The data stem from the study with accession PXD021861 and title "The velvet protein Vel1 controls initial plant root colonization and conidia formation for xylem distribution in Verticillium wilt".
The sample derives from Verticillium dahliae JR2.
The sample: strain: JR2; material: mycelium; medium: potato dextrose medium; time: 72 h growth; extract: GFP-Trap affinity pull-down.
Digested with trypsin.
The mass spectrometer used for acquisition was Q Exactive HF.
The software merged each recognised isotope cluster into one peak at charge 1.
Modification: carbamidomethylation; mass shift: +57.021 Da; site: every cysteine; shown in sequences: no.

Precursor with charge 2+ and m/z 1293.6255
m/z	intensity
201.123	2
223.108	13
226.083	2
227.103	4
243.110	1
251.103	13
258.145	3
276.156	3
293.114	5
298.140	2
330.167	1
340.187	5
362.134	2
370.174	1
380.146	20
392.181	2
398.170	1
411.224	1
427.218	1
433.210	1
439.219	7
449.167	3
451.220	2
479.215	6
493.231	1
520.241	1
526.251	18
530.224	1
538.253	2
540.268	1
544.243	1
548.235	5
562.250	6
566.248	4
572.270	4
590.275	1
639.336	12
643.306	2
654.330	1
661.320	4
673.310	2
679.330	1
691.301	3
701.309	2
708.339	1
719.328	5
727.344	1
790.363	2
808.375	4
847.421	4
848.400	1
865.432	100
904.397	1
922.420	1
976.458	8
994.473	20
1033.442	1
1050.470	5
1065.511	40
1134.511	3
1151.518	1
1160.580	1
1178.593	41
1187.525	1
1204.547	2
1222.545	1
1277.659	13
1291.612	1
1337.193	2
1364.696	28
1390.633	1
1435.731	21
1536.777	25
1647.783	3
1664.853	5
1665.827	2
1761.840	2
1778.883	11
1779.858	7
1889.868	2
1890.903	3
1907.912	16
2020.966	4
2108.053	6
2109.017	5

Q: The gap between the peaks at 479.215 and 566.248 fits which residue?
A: The residue matching the gap of 87.033 is serine (S), residue mass 87.032.

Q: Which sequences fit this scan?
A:
1. SYEVSLENQTASVIAEPELSYEK (prob. 99%)

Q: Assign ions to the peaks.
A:
mz,ion
201.123,internal SL
223.108,a2
227.103,internal EP
243.110,internal NQ
251.103,b2
258.145,y2-H2O
276.156,y2
293.114,internal YE
298.140,internal AEP
330.167,internal SLE
340.187,internal PEL
362.134,b3-H2O
380.146,b3
392.181,internal YEV
411.224,internal IAEP
427.218,internal PELS
439.219,y3
451.220,a4
479.215,b4
493.231,internal ELSY
526.251,y4
538.253,a5
548.235,b5-H2O
566.248,b5
639.336,y5
661.320,b6-H2O
679.330,b6
719.328,internal PELSYE
790.363,b7-H2O
808.375,b7
847.421,y7-H2O
848.400,y7-NH3
865.432,y7
904.397,b8-H2O
922.420,b8
976.458,y8-H2O
994.473,y8
1033.442,b9-NH3
1050.470,b9
1065.511,y9
1151.518,b10
1160.580,y10-H2O
1178.593,y10
1204.547,b11-H2O
1277.659,y11
1364.696,y12
1435.731,y13
1536.777,y14
1664.853,y15
1761.840,y16-NH3
1778.883,y16
1890.903,y17-NH3
1907.912,y17
2108.053,y19

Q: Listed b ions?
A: b2, b3, b4, b5, b6, b7, b8, b9 and b10.

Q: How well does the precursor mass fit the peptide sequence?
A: theoretical_mz=1293.6265; error=-0.8 ppm.

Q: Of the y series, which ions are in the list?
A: y2, y3, y4, y5, y7, y8, y9, y10, y11, y12, y13, y14, y15, y16, y17 and y19.